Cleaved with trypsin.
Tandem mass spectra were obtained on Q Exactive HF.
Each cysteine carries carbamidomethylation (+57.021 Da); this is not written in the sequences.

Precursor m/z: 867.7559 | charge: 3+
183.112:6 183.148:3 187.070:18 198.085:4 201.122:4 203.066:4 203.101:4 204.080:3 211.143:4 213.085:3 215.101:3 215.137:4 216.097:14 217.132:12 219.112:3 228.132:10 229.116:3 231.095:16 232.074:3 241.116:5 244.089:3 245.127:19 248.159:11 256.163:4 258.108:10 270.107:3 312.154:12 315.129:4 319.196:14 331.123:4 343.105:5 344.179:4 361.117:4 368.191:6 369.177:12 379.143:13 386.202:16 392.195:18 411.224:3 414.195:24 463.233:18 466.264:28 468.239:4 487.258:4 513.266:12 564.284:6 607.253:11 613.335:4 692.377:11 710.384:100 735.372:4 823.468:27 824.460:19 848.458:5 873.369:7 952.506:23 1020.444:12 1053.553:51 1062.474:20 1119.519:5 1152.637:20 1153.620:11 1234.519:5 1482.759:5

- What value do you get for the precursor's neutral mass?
  First m/z − 1.00728, then × 3: 2600.246 Da.

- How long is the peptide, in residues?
  Residue count: 24.

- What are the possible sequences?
  1) GEAGVVECAFVDSQVTELPFFATK: 0.99

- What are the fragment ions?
  internal VT-18: 183.112
internal LP-28: 183.148
b2: 187.070
internal SQ-18: 198.085
internal VT: 201.122
internal DS: 203.066
internal TE-28: 203.101
internal CA-28: 204.080
internal LP: 211.143
internal TE-18: 213.085
internal VD: 215.101
internal SQ: 216.097
internal PF-28: 217.132
internal AF: 219.112
internal QV: 228.132
internal VE: 229.116
internal TE: 231.095
internal CA: 232.074
internal PF: 245.127
y2: 248.159
internal GVV: 256.163
b3: 258.108
b4: 315.129
y3: 319.196
internal DSQ: 331.123
internal ECA-18: 343.105
internal TEL: 344.179
internal ECA: 361.117
internal CAF: 379.143
a5: 386.202
internal PFF: 392.195
b5: 414.195
internal PFFA: 463.233
y4: 466.264
y8-17^2: 468.239
b6: 513.266
y5: 613.335
y6-18: 692.377
y6: 710.384
y7: 823.468
b9: 873.369
y8: 952.506
b10: 1020.444
y9: 1053.553
b11: 1119.519
y10: 1152.637
b12: 1234.519
y13: 1482.759

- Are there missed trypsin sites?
  The peptide contains none.